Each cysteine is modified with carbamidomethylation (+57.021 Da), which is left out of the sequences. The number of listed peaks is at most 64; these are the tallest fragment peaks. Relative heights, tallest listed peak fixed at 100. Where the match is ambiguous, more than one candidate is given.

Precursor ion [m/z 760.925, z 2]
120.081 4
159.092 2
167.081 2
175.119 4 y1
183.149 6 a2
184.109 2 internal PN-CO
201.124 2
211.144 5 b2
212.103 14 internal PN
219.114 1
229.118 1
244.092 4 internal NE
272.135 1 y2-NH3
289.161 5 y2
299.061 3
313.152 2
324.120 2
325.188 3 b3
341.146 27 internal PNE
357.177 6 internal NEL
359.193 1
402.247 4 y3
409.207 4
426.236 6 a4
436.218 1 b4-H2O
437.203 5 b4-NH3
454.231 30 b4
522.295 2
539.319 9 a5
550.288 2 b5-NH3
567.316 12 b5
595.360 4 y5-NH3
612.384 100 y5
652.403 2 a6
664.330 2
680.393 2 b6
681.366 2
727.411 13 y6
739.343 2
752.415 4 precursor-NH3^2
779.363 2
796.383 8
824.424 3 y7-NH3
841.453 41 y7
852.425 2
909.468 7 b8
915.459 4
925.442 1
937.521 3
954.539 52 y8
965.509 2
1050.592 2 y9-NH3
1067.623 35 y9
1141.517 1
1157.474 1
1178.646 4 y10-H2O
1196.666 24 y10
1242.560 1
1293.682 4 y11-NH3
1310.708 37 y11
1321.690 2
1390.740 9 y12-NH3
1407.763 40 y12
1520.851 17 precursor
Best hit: IPNELLNDPLLNR (confidence 99%)
Mods: none; Chemical formula: C67H113N19O21; Bond coverage: 11 of 12; Taxon: Trichoplusia ni

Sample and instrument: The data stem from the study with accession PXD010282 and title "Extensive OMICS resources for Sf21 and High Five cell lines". The study covers Spodoptera frugiperda and Trichoplusia ni. Protein cleavage by trypsin. Where isotope peaks gave a fragment's charge, it was converted to its singly charged m/z.